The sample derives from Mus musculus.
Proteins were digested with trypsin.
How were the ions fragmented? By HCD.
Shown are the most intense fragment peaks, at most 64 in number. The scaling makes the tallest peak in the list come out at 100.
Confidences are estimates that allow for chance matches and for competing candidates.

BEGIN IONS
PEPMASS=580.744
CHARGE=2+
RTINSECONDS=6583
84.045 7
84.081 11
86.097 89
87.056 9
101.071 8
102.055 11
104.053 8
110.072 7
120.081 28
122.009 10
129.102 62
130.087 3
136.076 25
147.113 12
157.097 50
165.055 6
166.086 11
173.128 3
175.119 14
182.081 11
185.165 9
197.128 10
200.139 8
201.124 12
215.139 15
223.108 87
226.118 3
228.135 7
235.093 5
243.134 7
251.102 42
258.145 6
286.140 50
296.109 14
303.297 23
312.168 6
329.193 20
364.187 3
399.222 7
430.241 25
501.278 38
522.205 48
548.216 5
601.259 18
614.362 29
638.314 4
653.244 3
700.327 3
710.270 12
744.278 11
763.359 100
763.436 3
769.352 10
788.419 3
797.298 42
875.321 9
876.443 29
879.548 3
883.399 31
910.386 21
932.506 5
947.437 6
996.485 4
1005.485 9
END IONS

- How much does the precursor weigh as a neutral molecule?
  That works out to 1159.473 Da: (m/z − 1.00728) × 2.

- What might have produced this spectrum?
  SYLSGMPEC[+45.9877]K
How sure: 99%

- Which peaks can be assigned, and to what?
  147.113 y1 | 296.109 y2 | 522.205 y4 | 653.244 y5 | 710.270 y6 | 797.298 y7 | 910.386 y8 | 251.102 b2 | 364.187 b3 | 129.102 y1-H2O | 130.087 y1-NH3 | 223.108 a2 | 258.145 internal LSG | 84.045 immonium E-H2O | 84.081 immonium K-NH3 | 86.097 immonium L/I | 102.055 immonium E | 104.053 immonium M | 136.076 immonium Y
Apparently also in the isolation window: GVEIC[+45.9877]IATPGR/2 at m/z 581.29, with 157.097 b2 | 175.119 y1 | 286.140 b3 | 329.193 y3 | 399.222 b4 | 430.241 y4 | 501.278 y5 | 548.216 b5 | 614.362 y6 | 763.359 y7 | 876.443 y8 | 1005.485 y9